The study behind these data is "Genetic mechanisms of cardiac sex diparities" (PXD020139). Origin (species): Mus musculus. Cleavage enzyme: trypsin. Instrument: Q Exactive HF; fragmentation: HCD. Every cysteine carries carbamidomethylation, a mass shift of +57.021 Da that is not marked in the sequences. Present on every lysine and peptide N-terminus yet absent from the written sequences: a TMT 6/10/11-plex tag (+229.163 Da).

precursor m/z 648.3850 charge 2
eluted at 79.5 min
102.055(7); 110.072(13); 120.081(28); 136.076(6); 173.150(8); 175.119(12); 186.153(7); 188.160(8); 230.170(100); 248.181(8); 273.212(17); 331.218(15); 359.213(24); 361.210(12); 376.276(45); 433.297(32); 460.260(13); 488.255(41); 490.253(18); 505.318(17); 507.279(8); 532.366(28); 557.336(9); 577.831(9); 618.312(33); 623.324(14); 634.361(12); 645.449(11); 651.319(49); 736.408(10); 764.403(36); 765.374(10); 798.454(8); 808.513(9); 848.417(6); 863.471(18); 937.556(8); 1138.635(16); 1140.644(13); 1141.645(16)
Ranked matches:
* EEYIVGK, confident, 99%
Formula: C54[13C]8H100N10[15N]2O17
Calculated monoisotopic mass: 1294.7538 Da
Intensity explained: 62%
Bond coverage: 6 of 6
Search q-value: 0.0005
From protein: A-kinase anchor protein 1, mitochondrial (Akap1, O08715)
Residues: 249-255
Residues the ladder does not order: none
Fragment ions: 102.055 = imm(E), 136.076 = imm(Y), 230.170 = whole tag, 331.218 = a1, 359.213 = b1, 376.276 = y1, 433.297 = y2, 460.260 = a2, 488.255 = b2, 532.366 = y3, 623.324 = a3, 645.449 = y4, 651.319 = b3, 736.408 = a4, 764.403 = b4, 808.513 = y5, 863.471 = b5, 937.556 = y6